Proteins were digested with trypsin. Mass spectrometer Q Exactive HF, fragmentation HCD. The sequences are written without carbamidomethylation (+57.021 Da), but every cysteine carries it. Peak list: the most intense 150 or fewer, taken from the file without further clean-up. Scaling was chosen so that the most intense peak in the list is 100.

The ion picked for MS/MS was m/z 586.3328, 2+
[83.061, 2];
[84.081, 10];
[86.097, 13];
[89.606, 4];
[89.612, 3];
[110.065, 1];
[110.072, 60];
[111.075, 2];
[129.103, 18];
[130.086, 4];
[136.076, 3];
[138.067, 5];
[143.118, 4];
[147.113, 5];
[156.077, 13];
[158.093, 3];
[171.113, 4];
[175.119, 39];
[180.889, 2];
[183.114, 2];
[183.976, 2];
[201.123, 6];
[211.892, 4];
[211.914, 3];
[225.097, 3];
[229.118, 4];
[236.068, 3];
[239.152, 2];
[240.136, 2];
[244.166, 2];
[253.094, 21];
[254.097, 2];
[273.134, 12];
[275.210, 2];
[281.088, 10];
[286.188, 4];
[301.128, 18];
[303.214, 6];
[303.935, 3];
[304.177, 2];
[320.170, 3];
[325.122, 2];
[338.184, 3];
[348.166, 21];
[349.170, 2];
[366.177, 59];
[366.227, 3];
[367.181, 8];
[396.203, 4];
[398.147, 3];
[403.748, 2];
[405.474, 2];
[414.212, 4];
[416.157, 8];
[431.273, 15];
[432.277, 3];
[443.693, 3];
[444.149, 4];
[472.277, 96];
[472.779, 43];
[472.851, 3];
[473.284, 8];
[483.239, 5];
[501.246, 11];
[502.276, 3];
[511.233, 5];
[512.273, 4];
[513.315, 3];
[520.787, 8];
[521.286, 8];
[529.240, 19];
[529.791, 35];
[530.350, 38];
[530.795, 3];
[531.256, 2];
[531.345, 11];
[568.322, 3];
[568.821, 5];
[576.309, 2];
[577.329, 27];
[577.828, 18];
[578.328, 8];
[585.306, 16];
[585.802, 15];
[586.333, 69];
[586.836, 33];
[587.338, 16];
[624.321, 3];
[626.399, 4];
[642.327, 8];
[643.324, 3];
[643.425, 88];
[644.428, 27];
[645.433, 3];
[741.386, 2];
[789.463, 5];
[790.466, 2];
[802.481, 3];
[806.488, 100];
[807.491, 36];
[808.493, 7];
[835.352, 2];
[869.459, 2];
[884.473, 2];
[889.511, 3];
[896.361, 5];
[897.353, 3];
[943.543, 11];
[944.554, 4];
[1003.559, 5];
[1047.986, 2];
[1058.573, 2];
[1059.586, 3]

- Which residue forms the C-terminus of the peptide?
  It is arginine (R).

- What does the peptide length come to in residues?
  9 amino acid residues.

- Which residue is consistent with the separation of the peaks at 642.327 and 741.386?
  Difference 99.059, in line with valine (V) (residue mass 99.068).

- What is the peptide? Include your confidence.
  IDHYIVQKR (confidence 99%)

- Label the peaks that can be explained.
  imm. K-NH3 84.08
imm. L/I 86.10
imm. H 110.07
imm. H M+1 111.08
imm. Y 136.08
y1-NH3+ 158.09
y1+ 175.12
a2+ 201.12
internal DH-CO 225.10
b2+ 229.12
internal DH 253.09
internal DH M+1 254.10
internal HY-CO 273.13
y2-NH3+ 286.19
internal HY 301.13
y2+ 303.21
a3+ 338.18
b3-H2O+ 348.17
b3-H2O+ M+1 349.17
b3+ 366.18
b3+ M+1 367.18
y6++ 403.75
internal HYI 414.21
internal DHY 416.16
y3+ 431.27
y3+ M+1 432.28
y7++ 472.28
y7++ M+1 472.78
y7++ M+2 473.28
a4+ 501.25
b4-H2O+ 511.23
y4-NH3+ 513.32
y8-H2O++ 520.79
y8-H2O++ M+1 521.29
b4+ 529.24
y8++ 529.79
precursor-H2O++ 577.33
precursor-H2O++ M+1 577.83
precursor-H2O++ M+2 578.33
precursor++ 586.33
precursor++ M+1 586.84
precursor++ M+2 587.34
y5-NH3+ 626.40
b5+ 642.33
b5+ M+1 643.32
y5+ 643.43
y5+ M+1 644.43
y5+ M+2 645.43
b6+ 741.39
y6-NH3+ 789.46
y6-NH3+ M+1 790.47
y6+ 806.49
y6+ M+1 807.49
y6+ M+2 808.49
b7+ 869.46
y7+ 943.54
y7+ M+1 944.55
y8+ 1058.57